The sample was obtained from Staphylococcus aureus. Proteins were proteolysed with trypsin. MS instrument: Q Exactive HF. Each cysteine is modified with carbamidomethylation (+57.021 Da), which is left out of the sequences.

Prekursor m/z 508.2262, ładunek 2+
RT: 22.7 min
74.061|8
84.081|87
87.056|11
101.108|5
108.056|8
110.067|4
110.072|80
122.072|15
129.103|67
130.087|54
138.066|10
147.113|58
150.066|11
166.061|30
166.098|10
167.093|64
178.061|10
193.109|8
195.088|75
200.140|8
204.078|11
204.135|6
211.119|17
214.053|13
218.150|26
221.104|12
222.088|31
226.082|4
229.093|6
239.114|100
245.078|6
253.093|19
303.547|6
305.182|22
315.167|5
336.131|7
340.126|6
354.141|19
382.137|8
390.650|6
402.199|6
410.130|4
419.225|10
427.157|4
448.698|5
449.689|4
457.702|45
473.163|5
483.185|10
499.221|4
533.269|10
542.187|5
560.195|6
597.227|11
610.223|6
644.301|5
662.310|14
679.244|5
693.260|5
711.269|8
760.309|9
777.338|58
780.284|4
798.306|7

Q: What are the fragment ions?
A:
| m/z | ion |
|---|---|
| 74.061 | a1+ |
| 84.081 | imm K-NH3 |
| 87.056 | imm N |
| 101.108 | imm K |
| 110.072 | imm H |
| 129.103 | y1-H2O+ |
| 130.087 | y1-NH3+ |
| 147.113 | y1+ |
| 200.140 | y2-H2O+ |
| 211.119 | a2+ |
| 218.150 | y2+ |
| 221.104 | b2-H2O+ |
| 229.093 | int. NN |
| 239.114 | b2+ |
| 245.078 | int. DE |
| 253.093 | int. HD |
| 305.182 | y3+ |
| 336.131 | b3-H2O+ |
| 354.141 | b3+ |
| 382.137 | int. HDE |
| 390.650 | b7-H2O++ |
| 402.199 | y4-NH3+ |
| 419.225 | y4+ |
| 448.698 | y8-H2O++ |
| 457.702 | y8++ |
| 473.163 | int. DENN |
| 483.185 | b4+ |
| 499.221 | precursor-H2O++ |
| 533.269 | y5+ |
| 597.227 | b5+ |
| 644.301 | y6-H2O+ |
| 662.310 | y6+ |
| 693.260 | b6-H2O+ |
| 711.269 | b6+ |
| 760.309 | y7-NH3+ |
| 777.338 | y7+ |
| 780.284 | b7-H2O+ |
| 798.306 | b7+ |

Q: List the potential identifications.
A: THDENNSAK - 0.99